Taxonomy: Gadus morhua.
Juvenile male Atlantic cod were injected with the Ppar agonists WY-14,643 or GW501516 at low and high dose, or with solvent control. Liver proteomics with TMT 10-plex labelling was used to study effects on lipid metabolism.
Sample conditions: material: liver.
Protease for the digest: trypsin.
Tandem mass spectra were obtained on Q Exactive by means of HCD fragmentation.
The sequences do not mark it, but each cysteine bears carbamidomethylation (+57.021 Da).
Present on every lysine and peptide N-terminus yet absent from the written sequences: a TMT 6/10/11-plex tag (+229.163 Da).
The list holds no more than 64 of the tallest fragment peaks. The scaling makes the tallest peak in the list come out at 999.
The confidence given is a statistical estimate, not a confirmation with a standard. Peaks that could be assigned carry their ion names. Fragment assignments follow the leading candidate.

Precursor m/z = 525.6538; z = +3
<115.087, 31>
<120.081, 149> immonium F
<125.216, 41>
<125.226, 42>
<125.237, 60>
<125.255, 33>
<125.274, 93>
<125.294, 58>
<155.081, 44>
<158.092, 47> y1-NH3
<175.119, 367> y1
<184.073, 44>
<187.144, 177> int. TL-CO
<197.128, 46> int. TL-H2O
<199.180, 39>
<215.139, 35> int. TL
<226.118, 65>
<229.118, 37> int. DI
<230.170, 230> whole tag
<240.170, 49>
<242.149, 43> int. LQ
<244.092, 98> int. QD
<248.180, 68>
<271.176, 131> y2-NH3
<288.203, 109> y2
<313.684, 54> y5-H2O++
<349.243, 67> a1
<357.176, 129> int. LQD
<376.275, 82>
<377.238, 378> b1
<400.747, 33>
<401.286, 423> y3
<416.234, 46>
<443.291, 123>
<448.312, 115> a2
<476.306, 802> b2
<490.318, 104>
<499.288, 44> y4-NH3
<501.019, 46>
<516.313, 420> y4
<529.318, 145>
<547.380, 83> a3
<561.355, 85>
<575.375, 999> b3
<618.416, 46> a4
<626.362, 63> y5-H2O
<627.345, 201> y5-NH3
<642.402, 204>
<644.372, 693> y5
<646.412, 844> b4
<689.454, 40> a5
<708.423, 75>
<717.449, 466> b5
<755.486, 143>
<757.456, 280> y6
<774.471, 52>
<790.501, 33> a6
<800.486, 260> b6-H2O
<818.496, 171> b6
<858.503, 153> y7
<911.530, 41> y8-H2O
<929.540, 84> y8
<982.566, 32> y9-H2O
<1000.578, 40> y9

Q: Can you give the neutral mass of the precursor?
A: 1573.940 Da, the result of (m/z minus 1.00728) times 3.

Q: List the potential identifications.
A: {"FVVAATLQDIIR": 0.99}

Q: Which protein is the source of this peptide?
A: Glycogen phosphorylase, muscle form (PYGM, P00489, Oryctolagus cuniculus), residues 299 to 310 (shared; other genes: 2).

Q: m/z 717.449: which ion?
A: m/z 717.449 is labelled b5, which refers to the first 5 residues (FVVAA), charge 1+.

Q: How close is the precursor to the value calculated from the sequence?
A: Taking 525.6538 as the calculated m/z, the error equals +0.1 ppm.

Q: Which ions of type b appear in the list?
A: b1, b2, b3, b4, b5 and b6.